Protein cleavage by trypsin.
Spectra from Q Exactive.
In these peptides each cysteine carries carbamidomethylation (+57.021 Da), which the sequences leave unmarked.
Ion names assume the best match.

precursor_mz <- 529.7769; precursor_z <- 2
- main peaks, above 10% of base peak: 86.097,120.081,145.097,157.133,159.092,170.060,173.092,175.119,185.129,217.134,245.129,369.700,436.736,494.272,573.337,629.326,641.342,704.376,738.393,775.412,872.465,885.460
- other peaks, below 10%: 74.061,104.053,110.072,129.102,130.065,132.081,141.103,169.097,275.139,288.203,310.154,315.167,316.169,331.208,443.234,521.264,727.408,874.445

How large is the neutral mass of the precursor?
1057.539 Da, obtained as 2 × (m/z − 1.00728).

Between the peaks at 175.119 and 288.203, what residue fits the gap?
The spacing comes out at 113.084. That corresponds to leucine or isoleucine (L/I), residue mass 113.084.

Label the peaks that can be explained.
- 175.119: y1 +R
- 288.203: y2 +L
- 573.337: y5 +GVE
- 704.376: y6 +M
- 775.412: y7 +A
- 872.465: y8 +P
- 436.736: y8(2+)
- 521.264: precursor-17(2+)
- 86.097: immonium L/I
- 104.053: immonium M
- 159.092: immonium W

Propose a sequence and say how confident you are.
WPAMGVELR (near certain, 99%)

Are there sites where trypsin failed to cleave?
No, none.

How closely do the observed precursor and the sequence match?
The m/z should be 529.7762 in theory, so the error is +1.3 ppm.

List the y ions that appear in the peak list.
y1, y2, y5, y6, y7 and y8.

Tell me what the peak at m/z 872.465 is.
The ion y8 accounts for m/z 872.465: the last 8 residues (PAMGVELR), charge 1+.